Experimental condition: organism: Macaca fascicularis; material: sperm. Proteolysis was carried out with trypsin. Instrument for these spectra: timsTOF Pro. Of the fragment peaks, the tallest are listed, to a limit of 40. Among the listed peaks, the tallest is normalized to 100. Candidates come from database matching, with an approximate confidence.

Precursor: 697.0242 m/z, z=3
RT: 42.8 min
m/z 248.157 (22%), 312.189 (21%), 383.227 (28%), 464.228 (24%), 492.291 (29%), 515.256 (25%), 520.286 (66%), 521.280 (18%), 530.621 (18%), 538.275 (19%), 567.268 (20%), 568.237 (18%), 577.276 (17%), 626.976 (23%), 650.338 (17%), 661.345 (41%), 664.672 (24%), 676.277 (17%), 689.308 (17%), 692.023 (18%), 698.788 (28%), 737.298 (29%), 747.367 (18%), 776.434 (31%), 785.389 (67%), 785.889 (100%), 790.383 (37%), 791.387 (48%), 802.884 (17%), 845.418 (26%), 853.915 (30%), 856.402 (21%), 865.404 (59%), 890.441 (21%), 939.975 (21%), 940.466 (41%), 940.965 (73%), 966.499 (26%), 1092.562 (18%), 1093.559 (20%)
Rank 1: PITAHPEVFGLHENADITK - very likely
Modifications: none
Elemental formula: C94H145N25O29
Calculated mass: 2088.0640 Da
Intensity explained: 49%
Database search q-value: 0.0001
Order taken from the database: P6-L11, N14-I17, T18-K19
Ions assigned:
m/z 248.157 (22%) y2, 312.189 (21%) b3, 383.227 (28%) b4, 464.228 (24%) y8++, 492.291 (29%) a5, 515.256 (25%) ?, 520.286 (66%) b5, 521.280 (18%) ?, 530.621 (18%) ?, 538.275 (19%) ?, 567.268 (20%) ?, 568.237 (18%) ?, 577.276 (17%) ?, 626.976 (23%) y17+++, 650.338 (17%) b12++, 661.345 (41%) y6, 664.672 (24%) y18+++, 676.277 (17%) ?, 689.308 (17%) ?, 692.023 (18%) ?, 698.788 (28%) ?, 737.298 (29%) ?, 747.367 (18%) ?, 776.434 (31%) ?, 785.389 (67%) y14++, 785.889 (100%) y14++ isotope, 790.383 (37%) y7, 791.387 (48%) ?, 802.884 (17%) ?, 845.418 (26%) y15-NH3++, 853.915 (30%) y15++, 856.402 (21%) b16-NH3++, 865.404 (59%) ?, 890.441 (21%) ?, 939.975 (21%) y17++, 940.466 (41%) ?, 940.965 (73%) ?, 966.499 (26%) ?, 1092.562 (18%) ?, 1093.559 (20%) ?